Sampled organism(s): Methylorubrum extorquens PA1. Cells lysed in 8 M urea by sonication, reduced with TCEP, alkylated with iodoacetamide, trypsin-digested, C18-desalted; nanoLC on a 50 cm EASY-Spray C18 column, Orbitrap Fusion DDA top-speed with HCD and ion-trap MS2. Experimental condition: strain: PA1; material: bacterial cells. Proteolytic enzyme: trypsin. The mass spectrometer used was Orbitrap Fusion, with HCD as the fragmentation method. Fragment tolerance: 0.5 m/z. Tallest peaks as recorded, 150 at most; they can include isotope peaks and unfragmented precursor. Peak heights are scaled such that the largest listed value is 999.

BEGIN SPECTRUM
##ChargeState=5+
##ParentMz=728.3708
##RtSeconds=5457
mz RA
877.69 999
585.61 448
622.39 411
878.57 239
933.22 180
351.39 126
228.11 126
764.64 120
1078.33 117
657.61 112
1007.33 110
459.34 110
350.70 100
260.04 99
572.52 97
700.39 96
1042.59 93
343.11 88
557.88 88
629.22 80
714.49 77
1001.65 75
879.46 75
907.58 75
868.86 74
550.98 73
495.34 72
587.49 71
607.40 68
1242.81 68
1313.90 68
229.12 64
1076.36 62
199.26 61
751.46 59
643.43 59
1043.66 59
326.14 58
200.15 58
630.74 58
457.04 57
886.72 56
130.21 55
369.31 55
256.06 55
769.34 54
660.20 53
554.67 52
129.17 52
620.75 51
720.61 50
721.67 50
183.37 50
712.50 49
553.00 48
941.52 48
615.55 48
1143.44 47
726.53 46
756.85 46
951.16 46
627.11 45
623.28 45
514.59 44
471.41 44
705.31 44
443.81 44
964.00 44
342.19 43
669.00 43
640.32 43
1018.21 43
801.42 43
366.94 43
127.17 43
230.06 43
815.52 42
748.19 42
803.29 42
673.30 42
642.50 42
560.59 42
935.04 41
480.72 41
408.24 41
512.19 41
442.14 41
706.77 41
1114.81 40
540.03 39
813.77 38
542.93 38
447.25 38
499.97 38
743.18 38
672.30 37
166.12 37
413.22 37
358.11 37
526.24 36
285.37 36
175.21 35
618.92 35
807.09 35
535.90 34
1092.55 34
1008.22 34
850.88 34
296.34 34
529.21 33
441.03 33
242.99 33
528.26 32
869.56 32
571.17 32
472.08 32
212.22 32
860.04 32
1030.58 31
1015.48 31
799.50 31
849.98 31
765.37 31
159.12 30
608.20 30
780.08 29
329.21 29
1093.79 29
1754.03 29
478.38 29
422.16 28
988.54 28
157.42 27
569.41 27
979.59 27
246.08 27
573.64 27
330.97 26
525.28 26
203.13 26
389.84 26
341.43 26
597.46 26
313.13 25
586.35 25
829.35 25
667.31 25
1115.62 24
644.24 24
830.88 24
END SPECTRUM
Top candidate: LNDAGVWHYWQIAAMQPEDVAKLDADLKLNGR
Estimated probability: 99%
Backbone bonds with an ion: 13 of 31; Observed mass: 3636.818 Da
Fragment assignments: y4 at 459.34, y6 at 700.39, y6²⁺ at 350.70, y7 at 815.52, y10²⁺ at 557.88, y12²⁺ at 657.61, y14²⁺ at 764.64, y16²⁺ at 877.69, y16³⁺ at 585.61, y17²⁺ at 941.52, y18²⁺ at 1007.33, y19²⁺ at 1042.59, y20²⁺ at 1078.33, b2 at 228.11, b3 at 343.11, b3-NH3 at 326.14, immonium W at 159.12